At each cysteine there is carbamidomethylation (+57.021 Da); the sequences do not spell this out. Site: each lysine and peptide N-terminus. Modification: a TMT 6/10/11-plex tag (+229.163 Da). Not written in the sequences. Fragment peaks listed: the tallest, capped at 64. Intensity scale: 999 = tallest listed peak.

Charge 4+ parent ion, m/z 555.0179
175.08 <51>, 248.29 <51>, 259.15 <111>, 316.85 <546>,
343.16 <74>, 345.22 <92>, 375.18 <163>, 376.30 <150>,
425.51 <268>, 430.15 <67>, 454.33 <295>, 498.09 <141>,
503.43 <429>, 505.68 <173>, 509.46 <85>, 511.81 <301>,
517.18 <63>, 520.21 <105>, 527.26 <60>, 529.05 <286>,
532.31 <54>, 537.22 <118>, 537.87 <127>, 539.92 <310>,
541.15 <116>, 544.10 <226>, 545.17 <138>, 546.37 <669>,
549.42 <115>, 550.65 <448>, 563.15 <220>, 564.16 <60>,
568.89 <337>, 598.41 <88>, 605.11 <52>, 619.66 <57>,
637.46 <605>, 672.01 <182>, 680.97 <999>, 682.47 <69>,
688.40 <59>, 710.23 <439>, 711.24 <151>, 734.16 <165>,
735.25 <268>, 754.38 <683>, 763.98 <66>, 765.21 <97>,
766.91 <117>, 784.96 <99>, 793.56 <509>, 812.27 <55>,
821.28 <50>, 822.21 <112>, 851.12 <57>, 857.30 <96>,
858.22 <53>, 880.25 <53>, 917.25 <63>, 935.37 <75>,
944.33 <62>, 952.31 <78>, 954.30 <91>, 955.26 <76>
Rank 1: MTTFFSHNFNEDRWR
P(correct): 99%
Modified residues: only the fixed ones; Formula: C97[13C]4H142N27[15N]O27S; Intensity explained: 59%; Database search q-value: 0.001; Taxon: Mus musculus; Measured neutral mass: 2216.042 Da
Annotated peaks:
175.08 <51> "y1", 248.29 <51> "unknown", 259.15 <111> "y3++", 316.85 <546> "y4++",
343.16 <74> "y2-H2O", 345.22 <92> "unknown", 375.18 <163> "unknown", 376.30 <150> "unknown",
425.51 <268> "y9+++", 430.15 <67> "unknown", 454.33 <295> "y10+++", 498.09 <141> "unknown",
503.43 <429> "y11+++", 505.68 <173> "unknown", 509.46 <85> "unknown", 511.81 <301> "y7++",
517.18 <63> "y3", 520.21 <105> "unknown", 527.26 <60> "unknown", 529.05 <286> "unknown",
532.31 <54> "b7-H2O++", 537.22 <118> "unknown", 537.87 <127> "unknown", 539.92 <310> "unknown",
541.15 <116> "unknown", 544.10 <226> "unknown", 545.17 <138> "unknown", 546.37 <669> "unknown",
549.42 <115> "unknown", 550.65 <448> "parent-H2O++++", 563.15 <220> "b3", 564.16 <60> "b3 isotope",
568.89 <337> "y8++", 598.41 <88> "b8++", 605.11 <52> "unknown", 619.66 <57> "unknown",
637.46 <605> "y9++", 672.01 <182> "b9++ or y10-H2O++", 680.97 <999> "y10++", 682.47 <69> "unknown",
688.40 <59> "unknown", 710.23 <439> "b4", 711.24 <151> "b4 isotope", 734.16 <165> "unknown",
735.25 <268> "unknown", 754.38 <683> "y11++", 763.98 <66> "unknown", 765.21 <97> "unknown",
766.91 <117> "unknown", 784.96 <99> "unknown", 793.56 <509> "b11++", 812.27 <55> "unknown",
821.28 <50> "unknown", 822.21 <112> "unknown", 851.12 <57> "b12++", 857.30 <96> "b5 or y6-H2O",
858.22 <53> "unknown", 880.25 <53> "unknown", 917.25 <63> "unknown", 935.37 <75> "unknown",
944.33 <62> "b6", 952.31 <78> "unknown", 954.30 <91> "unknown", 955.26 <76> "unknown"

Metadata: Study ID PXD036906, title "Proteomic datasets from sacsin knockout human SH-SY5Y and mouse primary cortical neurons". Organism: Mus musculus. Digested with trypsin. Fragmentation by CID. Fragment masses are of low resolution, good to about 0.5 m/z.